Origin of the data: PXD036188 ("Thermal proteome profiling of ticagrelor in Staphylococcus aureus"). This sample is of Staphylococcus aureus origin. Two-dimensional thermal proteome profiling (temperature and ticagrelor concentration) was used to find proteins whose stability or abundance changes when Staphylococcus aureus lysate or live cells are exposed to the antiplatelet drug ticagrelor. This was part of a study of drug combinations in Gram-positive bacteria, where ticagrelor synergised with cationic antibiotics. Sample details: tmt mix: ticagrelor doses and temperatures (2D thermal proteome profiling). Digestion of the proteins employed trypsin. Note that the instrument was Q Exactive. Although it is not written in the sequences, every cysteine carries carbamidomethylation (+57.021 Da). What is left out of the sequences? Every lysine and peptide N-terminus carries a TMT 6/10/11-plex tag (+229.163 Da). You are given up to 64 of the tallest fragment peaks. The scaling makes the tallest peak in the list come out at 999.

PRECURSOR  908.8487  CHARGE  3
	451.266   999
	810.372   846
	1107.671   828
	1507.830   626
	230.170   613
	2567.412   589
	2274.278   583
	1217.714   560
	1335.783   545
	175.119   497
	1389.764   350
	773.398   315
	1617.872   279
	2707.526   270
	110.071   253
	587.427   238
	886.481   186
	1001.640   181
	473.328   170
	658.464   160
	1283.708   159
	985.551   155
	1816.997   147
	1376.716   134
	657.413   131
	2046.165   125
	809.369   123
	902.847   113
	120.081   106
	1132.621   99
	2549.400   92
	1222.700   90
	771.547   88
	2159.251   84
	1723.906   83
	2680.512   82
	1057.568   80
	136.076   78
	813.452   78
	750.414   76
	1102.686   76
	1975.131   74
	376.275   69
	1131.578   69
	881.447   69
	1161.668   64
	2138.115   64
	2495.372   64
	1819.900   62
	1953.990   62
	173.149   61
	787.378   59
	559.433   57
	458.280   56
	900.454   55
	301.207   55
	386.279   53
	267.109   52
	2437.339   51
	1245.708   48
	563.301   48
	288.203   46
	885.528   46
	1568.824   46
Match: KALTETDGDIDKAIDYLR [0.99]
Modified residues: only the fixed ones
Theoretical neutral mass: 2723.5314 Da
Mass error: -2.6 ppm
Intensity explained: 62%
Bonds covered: 15 of 17
Protein's organism: Staphylococcus aureus
Precursor neutral mass: 2723.524 Da
Labelled peaks: 136.076 = imm Y, 175.119 = y1, 230.170 = tag ion, 288.203 = y2, 386.279 = b3^2, 451.266 = y3, 559.433 = a1, 587.427 = b1, 657.413 = int IDKA, 658.464 = b2, 750.414 = y6, 771.547 = b3, 902.847 = p-H2O^3, 1001.640 = b5, 1102.686 = b6, 1107.671 = y7, 1217.714 = b7, 1222.700 = y8, 1335.783 = y9, 1389.764 = b9, 1507.830 = y11, 1617.872 = b11, 1723.906 = y13, 1953.990 = y15, 1975.131 = b12, 2046.165 = b13, 2138.115 = y17, 2159.251 = b14, 2274.278 = b15, 2437.339 = b16